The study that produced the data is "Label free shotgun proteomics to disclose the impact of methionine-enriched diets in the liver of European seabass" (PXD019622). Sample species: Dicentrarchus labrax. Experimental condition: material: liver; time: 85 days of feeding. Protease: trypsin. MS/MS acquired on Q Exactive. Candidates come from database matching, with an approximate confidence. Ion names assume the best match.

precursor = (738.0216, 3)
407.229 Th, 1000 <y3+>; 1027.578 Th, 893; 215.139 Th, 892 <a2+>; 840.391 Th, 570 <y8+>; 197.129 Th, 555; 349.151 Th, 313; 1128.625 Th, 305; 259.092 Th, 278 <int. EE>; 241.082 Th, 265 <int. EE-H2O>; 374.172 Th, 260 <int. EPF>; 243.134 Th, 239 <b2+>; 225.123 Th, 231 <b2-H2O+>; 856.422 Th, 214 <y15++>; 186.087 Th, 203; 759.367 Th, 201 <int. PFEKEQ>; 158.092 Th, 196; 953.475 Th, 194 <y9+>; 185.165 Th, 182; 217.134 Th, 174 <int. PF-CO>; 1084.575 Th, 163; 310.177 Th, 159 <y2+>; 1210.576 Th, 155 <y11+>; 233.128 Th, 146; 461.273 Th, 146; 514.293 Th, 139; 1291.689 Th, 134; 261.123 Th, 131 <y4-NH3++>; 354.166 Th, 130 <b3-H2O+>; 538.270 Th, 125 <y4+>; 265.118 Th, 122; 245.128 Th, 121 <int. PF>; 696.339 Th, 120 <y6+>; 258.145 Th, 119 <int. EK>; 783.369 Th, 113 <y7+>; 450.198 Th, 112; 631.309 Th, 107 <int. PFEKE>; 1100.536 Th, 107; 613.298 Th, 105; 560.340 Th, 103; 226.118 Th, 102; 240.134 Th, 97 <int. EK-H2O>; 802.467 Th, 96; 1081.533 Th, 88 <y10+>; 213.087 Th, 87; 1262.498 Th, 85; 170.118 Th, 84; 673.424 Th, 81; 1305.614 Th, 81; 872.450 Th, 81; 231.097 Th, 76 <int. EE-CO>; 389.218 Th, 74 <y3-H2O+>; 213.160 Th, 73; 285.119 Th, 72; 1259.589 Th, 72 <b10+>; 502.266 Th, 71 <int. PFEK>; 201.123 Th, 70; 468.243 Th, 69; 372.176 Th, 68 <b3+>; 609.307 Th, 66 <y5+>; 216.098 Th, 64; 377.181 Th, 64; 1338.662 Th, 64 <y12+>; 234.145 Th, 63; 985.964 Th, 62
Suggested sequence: EIEEPFEKEQIGSSAMPYK
Match probability: 0.99
Molecular formula: C98H150N22O34S
Calculated mass: 2211.0406 Da
Precursor error: +1.1 ppm
Explained intensity: 56%
Bonds covered: 14 of 18
From protein: Adenylosuccinate lyase (adsl, A0A8P4KE20)
Location: 302-320
Species: Dicentrarchus labrax
Neutral mass: 2211.043 Da
Order not fixed by the main ion series: E1-I2, P5-E7, Y18-K19
Apparently also in the isolation window: NAYTPQEIVGGISK [z=2] - b2+ 186.087, y2+ 234.145, b3+ 349.151, b4+ 450.198, y5+ 461.273, y6+ 560.340, y7+ 673.424, y8+ 802.467, y10+ 1027.578, y11+ 1128.625, y12+ 1291.689